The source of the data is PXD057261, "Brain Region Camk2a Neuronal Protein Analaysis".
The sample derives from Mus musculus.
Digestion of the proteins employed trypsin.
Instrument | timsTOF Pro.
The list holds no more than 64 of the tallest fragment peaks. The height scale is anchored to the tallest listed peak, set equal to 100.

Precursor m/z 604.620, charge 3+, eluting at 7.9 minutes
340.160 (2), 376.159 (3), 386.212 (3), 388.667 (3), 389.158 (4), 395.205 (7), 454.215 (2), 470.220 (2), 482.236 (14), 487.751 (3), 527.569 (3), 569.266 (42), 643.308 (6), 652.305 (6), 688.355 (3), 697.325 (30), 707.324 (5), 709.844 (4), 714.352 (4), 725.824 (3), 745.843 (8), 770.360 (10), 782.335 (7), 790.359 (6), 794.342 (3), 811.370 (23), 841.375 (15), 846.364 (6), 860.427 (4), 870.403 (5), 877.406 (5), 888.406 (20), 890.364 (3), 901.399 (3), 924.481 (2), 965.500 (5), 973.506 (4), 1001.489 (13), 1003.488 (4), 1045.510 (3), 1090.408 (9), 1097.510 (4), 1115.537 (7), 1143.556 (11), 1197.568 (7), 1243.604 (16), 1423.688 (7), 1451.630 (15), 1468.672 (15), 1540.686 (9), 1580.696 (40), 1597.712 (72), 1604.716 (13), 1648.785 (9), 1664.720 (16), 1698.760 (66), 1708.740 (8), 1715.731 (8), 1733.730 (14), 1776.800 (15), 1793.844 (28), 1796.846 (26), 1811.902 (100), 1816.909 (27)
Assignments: y3+ (395.21), y4+ (482.24), y5+ (569.27), y6+ (697.33), y7+ (811.37), y13+ (1468.67), y14+ (1597.71), y15+ (1698.76), b8+ (888.41), b9+ (1001.49), b10+ (1115.54), b11+ (1243.60), y6-H2O++ (340.16), y7-NH3+ (794.34), y8-NH3++ (454.22), y13-NH3+ (1451.63), y13-H2O++ (725.82), y14-NH3+ (1580.70), y14-H2O++ (790.36), y15-NH3++ (841.38), b8-H2O+ (870.40), b10-H2O+ (1097.51)
Candidate: LTEERDGSLNQSSGYR [confident]
Modified residues: none
Formula: C73H118N24O30
Organism: Mus musculus
Measured neutral mass: 1810.838 Da